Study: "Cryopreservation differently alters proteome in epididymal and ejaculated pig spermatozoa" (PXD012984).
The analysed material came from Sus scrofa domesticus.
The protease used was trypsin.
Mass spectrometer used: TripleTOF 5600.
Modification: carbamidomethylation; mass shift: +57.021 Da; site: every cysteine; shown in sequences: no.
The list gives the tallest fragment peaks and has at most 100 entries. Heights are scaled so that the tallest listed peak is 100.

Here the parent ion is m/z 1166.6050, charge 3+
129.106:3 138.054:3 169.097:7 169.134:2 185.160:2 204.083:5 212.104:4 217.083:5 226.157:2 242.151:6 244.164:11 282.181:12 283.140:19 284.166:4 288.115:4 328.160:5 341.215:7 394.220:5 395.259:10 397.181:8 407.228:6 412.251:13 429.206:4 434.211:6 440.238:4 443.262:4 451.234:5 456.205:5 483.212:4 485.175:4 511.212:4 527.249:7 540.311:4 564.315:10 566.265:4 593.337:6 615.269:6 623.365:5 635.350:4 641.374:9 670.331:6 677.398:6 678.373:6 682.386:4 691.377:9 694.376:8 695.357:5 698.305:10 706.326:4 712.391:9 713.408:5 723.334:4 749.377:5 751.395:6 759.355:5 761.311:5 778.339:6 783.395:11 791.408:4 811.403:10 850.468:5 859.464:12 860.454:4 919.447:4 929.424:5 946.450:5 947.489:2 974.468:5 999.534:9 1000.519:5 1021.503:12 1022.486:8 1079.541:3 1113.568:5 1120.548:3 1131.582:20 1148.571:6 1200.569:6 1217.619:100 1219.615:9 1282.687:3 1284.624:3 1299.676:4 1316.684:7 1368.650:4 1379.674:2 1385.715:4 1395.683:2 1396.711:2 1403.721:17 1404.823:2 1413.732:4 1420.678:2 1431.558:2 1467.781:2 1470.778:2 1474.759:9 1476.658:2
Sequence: VIQAQTAFSANPANPAILSEASVPVSQDGNLYPK (confidence 99%)
Mods: none | Formula: C155H245N41O51 | Share of listed intensity explained: 59% | Backbone bonds with an ion: 18 of 33 | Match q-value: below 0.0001 | Source protein: Syndecan binding protein (SDCBP, A0A8D1PT18) | Residues: 78-111 | Neutral mass: 3496.793 Da
Fragment assignments: 169.097 = int. PA; 212.104 = int. NP; 217.083 = int. SE; 226.157 = y2-H2O; 242.151 = int. IQ; 244.164 = y2; 282.181 = int. PAI; 283.140 = int. ANP; 328.160 = int. QAQ; 341.215 = b3; 397.181 = int. NPAN; 407.228 = y3; 412.251 = b4; 429.206 = int. QAQT; 527.249 = int. PVSQD; 540.311 = b5; 564.315 = int. PANPAI; 641.374 = b6; 691.377 = y6; 694.376 = b7-H2O; 712.391 = b7; 859.464 = b8; 999.534 = b10-H2O; 1000.519 = b10-NH3; 1021.503 = y9; 1113.568 = b11-H2O; 1120.548 = y10; 1131.582 = b11; 1200.569 = y11-NH3; 1217.619 = y11; 1299.676 = b13; 1316.684 = y12; 1385.715 = y13-H2O; 1395.683 = b14-H2O; 1396.711 = b14-NH3; 1403.721 = y13; 1413.732 = b14; 1474.759 = y14